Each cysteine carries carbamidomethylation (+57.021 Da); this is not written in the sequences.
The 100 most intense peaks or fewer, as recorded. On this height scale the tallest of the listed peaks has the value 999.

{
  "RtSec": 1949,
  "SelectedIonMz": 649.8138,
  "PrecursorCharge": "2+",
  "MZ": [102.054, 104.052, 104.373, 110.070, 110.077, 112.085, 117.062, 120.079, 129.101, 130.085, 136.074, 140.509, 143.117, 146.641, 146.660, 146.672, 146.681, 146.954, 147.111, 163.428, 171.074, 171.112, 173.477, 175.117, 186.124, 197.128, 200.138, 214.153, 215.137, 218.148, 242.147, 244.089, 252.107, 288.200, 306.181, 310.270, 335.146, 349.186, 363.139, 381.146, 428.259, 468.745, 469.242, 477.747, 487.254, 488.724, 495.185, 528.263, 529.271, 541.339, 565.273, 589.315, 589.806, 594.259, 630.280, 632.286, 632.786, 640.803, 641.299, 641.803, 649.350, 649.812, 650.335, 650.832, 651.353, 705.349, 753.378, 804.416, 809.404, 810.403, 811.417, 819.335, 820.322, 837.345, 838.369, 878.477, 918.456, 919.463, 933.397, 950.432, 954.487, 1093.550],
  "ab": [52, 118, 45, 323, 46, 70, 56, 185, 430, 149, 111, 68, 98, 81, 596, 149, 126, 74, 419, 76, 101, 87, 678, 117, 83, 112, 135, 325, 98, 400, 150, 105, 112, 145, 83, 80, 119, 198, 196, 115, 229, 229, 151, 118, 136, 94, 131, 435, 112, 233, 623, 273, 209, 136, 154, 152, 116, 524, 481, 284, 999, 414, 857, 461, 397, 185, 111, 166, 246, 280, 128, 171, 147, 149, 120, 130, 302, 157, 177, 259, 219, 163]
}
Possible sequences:
1. ENHNVENIMAK [confident]
Modifications: none | Precursor mass error: +3.5 ppm | Explained intensity: 36% | Bonds covered: 8 of 10 | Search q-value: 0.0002 | From protein: Spectrin alpha chain, non-erythrocytic 1 (ROHU_029382, A0A498LWN5) | Protein positions: 1904-1914 | Taxon: Labeo rohita | Precursor neutral mass: 1297.613 Da | Stretches of unproven order: E1-N2, E6-N7
Fragment ions: 102.054 = a1, 104.052 = Imm-M, 110.070 = Imm-H, 129.101 = y1-H2O, 130.085 = y1-NH3, 147.111 = y1, 200.138 = y2-H2O, 218.148 = y2, 244.089 = b2, 349.186 = y3, 363.139 = b3-H2O, 381.146 = b3, 495.185 = b4, 528.263 = y9 2+, 594.259 = b5, 640.803 = precursor-H2O 2+, 641.299 = precursor-H2O 2+ 13C, 641.803 = precursor-H2O 2+ 13C2, 705.349 = y6, 804.416 = y7, 819.335 = b7-H2O, 820.322 = b7-NH3, 837.345 = b7, 918.456 = y8, 919.463 = y8 13C, 933.397 = b8-NH3, 950.432 = b8

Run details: The sample was sourced from Labeo rohita. Conditions of this sample: material: intestine tissue; treatment: vehicle (PBS injection); time: 48 hours post infection. Enzyme used for proteolysis: trypsin. Peptides were fragmented with HCD and the spectra were recorded on Orbitrap Fusion.